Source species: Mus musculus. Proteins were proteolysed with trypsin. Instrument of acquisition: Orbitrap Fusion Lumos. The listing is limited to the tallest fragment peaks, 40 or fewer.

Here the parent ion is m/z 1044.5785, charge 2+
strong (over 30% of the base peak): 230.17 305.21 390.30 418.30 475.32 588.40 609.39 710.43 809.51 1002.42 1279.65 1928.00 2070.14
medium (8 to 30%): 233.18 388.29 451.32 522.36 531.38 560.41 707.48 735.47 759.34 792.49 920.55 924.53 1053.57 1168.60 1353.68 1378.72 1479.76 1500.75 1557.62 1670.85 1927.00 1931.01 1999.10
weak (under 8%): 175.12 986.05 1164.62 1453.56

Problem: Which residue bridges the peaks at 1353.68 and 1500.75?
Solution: The spacing of 147.07 matches phenylalanine (F), whose residue mass is 147.07.

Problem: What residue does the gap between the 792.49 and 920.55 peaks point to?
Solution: The observed gap, 128.06, agrees with the residue mass of glutamine (Q), 128.06.

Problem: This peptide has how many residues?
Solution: The peptide has 14 residues.

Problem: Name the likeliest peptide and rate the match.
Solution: {"[+304.2071]-IGIFGQDEDVTSK[+304.2071]A": "99%"}

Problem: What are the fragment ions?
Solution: 522.36 = y2 | 609.39 = y3 | 710.43 = y4 | 809.51 = y5 | 924.53 = y6 | 1053.57 = y7 | 1168.60 = y8 | 1353.68 = y10 | 1500.75 = y11 | 1670.85 = y13 | 418.30 = b1 | 475.32 = b2 | 588.40 = b3 | 735.47 = b4 | 792.49 = b5 | 920.55 = b6 | 1164.62 = b8 | 1279.65 = b9 | 1378.72 = b10 | 1479.76 = b11 | 1999.10 = b13 | 390.30 = a1 | 560.41 = a3 | 707.48 = a4 | 305.21 = intact tag

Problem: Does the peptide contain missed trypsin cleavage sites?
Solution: The count is 1, after K13.

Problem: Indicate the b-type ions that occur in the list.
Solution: b1, b2, b3, b4, b5, b6, b8, b9, b10, b11 and b13.